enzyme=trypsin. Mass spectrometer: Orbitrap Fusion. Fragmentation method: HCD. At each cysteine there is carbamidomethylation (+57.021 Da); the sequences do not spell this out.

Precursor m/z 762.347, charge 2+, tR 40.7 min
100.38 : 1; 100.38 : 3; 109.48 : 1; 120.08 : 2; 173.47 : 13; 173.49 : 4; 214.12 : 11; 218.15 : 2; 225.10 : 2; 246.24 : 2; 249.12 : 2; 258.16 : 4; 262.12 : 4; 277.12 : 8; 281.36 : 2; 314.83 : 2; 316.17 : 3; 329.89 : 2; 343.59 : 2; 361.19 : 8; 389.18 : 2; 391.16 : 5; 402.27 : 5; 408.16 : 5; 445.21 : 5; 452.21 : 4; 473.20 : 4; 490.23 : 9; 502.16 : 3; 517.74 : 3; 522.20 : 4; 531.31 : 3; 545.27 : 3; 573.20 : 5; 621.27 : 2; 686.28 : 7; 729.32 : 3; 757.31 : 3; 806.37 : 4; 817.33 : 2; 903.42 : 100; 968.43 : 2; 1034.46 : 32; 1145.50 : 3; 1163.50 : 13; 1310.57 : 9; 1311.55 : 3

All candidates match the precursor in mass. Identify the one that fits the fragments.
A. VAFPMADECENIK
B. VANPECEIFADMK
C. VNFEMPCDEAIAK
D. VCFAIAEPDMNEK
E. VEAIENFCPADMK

The answer is C. Matched b and y ion counts: 0 for A, 0 for B, 14 for C, 0 for D and 0 for E.

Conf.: secure
Ion assignments: [(120.08, "F immonium"), (214.12, "b2"), (218.15, "y2"), (249.12, "int FE-CO"), (262.12, "int NF"), (277.12, "int FE"), (361.19, "b3"), (391.16, "int NFE"), (402.27, "y4"), (408.16, "int FEM"), (452.21, "y8++"), (473.20, "b4-NH3"), (490.23, "b4"), (502.16, "int PCDE"), (517.74, "y9++"), (522.20, "int NFEM"), (531.31, "y5"), (573.20, "int PCDEA"), (621.27, "b5"), (686.28, "int PCDEAI"), (806.37, "y7"), (903.42, "y8"), (1034.46, "y9"), (1145.50, "y10-H2O"), (1163.50, "y10"), (1310.57, "y11")]